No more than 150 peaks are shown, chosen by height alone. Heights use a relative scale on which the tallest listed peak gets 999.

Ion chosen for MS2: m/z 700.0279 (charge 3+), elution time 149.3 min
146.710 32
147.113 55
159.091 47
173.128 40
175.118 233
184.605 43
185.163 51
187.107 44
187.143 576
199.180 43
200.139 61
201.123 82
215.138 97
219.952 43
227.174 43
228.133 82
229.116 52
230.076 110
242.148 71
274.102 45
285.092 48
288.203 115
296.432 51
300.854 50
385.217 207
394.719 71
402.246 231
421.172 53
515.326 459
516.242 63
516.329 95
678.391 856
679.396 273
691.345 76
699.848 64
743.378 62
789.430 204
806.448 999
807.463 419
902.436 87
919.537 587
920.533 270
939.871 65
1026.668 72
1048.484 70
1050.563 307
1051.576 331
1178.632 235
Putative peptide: TLDGFTDGLQMLQYINLR
Confidence: almost certain
PTMs: none
Error: +2.6 ppm
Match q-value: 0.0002
Protein's organism: Mytilus edulis
Precursor neutral mass: 2097.062 Da
What each peak is:
- 175.118: y1
- 288.203: y2
- 402.246: y3
- 515.326: y4
- 678.391: y5
- 806.448: y6
- 919.537: y7
- 1050.563: y8
- 1178.632: y9
- 215.138: b2
- 1048.484: b10
- 385.217: y3-NH3
- 789.430: y6-NH3
- 516.242: b5-H2O
- 902.436: b9-H2O
- 187.143: a2
- 200.139: int(IN-CO)
- 201.123: int(LD-CO)
- 228.133: int(IN)
- 229.116: int(LD)
- 242.148: int(LQ)
- 274.102: int(TDG)
- 421.172: int(DGFT)
- 516.329: y4 isotope
- 679.396: y5 isotope
- 920.533: y7 isotope

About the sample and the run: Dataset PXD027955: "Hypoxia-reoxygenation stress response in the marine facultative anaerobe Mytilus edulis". Derived from Mytilus edulis. Enzyme used for proteolysis: trypsin. Measured on Q Exactive.